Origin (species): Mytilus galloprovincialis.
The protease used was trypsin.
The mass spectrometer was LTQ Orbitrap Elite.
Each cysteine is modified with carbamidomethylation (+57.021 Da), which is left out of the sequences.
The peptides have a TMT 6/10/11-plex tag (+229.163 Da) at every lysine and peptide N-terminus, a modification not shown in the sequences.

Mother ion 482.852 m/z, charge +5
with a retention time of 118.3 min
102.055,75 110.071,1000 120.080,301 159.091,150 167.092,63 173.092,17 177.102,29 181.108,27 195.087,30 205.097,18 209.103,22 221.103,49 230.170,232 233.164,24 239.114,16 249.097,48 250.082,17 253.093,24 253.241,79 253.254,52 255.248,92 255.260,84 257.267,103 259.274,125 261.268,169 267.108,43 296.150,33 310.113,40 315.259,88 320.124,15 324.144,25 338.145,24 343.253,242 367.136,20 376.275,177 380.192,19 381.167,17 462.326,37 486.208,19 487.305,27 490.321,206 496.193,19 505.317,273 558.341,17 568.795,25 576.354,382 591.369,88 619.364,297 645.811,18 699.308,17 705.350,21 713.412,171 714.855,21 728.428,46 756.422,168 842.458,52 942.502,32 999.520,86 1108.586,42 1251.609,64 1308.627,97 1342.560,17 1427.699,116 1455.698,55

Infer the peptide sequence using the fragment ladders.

At charge 5+, a precursor m/z of 482.852 gives a neutral mass of 2409.224 Da.

y-ion series, C-terminus onward, starting at 19.018 (water plus a proton):
y1 376.275: +357.257 = K(+229.16)
y2 505.317: +129.042 = E
y3 576.354: +71.037 = A
y4 713.412: +137.058 = H
y5 842.458: +129.046 = E
Whole peptide (MH+) minus the last y ion: 1567.77 = unidentified residues

Starting from a proton (1.007), the b series reads from the N-terminus:
b1 343.253: +342.246 = L/I with the terminal +229.16
b2 490.321: +147.068 = F
b3 619.364: +129.043 = E
b4 756.422: +137.058 = H
b5 942.502: +186.080 = W
b6 999.520: +57.018 = G
b8 1251.609: +252.089 = a gap that could be D + H
b9 1308.627: +57.018 = G
b10 1455.698: +147.071 = F

Across the two ladders, b 1455.698 to the complement of y 842.458: 113.08 = L/I

These steps get as far as LFEHWG<gap 252.089>GFLEHAEK, leaving the gaps open. L = Leu or Ile.

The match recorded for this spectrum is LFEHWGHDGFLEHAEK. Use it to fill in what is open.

The gap of 252.089 is HD, calculated 252.086.
Whole peptide: calculated 2409.227 Da, measured 2409.224.

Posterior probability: 0.99
Assigned peaks: 102.06 [immonium E], 110.07 [immonium H], 120.08 [immonium F], 159.09 [immonium W], 167.09 [internal-GH-CO], 177.10 [internal-GF-CO], 181.11 [internal-HA-CO], 195.09 [internal-GH], 205.10 [internal-GF], 209.10 [internal-HA], 230.17 [cleaved tag], 239.11 [internal-EH-CO], 249.10 [internal-EH-H2O], 253.09 [internal-HD], 267.11 [internal-EH], 296.15 [internal-HW-CO], 310.11 [internal-GHD], 315.26 [a1], 320.12 [internal-DGF], 324.14 [internal-HW], 338.15 [internal-EHA], 343.25 [b1], 367.14 [internal-GHDG], 376.28 [y1], 380.19 [internal-LEH], 381.17 [internal-HWG], 462.33 [a2], 487.31 [y2-H2O], 490.32 [b2], 496.19 [internal-WGHD], 505.32 [y2], 558.34 [y3-H2O], 568.80 [b7^2], 576.35 [y3], 591.37 [a3], 619.36 [b3], 645.81 [b9-H2O^2], 713.41 [y4], 728.43 [a4], 756.42 [b4], 842.46 [y5], 942.50 [b5], 999.52 [b6], 1251.61 [b8], 1308.63 [b9], 1427.70 [a10], 1455.70 [b10]